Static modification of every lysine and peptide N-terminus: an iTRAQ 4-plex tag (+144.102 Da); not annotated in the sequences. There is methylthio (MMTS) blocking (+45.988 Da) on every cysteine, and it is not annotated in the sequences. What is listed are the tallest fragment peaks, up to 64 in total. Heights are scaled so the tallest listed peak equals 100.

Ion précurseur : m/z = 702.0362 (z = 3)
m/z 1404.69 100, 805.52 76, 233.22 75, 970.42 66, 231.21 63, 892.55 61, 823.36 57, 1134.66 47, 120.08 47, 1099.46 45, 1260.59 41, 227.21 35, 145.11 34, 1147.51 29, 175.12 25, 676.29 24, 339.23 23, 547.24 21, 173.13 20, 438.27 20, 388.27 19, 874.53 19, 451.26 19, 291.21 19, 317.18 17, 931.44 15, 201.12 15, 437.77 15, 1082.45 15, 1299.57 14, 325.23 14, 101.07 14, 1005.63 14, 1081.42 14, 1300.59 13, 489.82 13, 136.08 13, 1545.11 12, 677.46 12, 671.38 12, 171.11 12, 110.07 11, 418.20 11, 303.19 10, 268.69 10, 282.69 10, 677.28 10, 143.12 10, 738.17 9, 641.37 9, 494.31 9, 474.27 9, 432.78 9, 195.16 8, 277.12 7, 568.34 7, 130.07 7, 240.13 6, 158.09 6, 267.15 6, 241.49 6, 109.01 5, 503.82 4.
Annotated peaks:
175.12: y1
418.20: y3
547.24: y4
676.29: y5
823.36: y6
970.42: y7
1099.46: y8
1299.57: y10
282.69: b2 2+
677.46: b3
339.23: b3 2+
805.52: b4
892.55: b5
1005.63: b6
1134.66: b7
641.37: b8 2+
158.09: y1-NH3
1082.45: y8-NH3
874.53: b5-H2O
437.77: b5-H2O 2+
494.31: b6-H2O 2+
173.13: int. SL-CO
201.12: int. SL
277.12: int. EF
101.07: imm Q
120.08: imm F
145.11: whole tag
Proposed peptide: KFLQSLEFFEENER
Match confidence: confident
Formula: C91[13C]6H146N22[15N]2O28
Theoretical neutral mass: 2103.0880 Da
Bond coverage: 11 of 13
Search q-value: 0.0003
Measured neutral mass: 2103.087 Da
Order not shown by the fragments: K1-F2, N12-E13

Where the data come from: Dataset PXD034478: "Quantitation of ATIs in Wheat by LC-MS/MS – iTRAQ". Species in the dataset: Triticum aestivum and Triticum turgidum subsp. durum. The sample: material: wholemeal flour (grain); extract: total extractable protein (50% 1-propanol, Tris-HCl, DTT), tryptic peptides; itraq mix: control cultivar (114, 116) and ATI-silenced line (115, 117). Cleavage enzyme: trypsin. MS used: Q Exactive HF.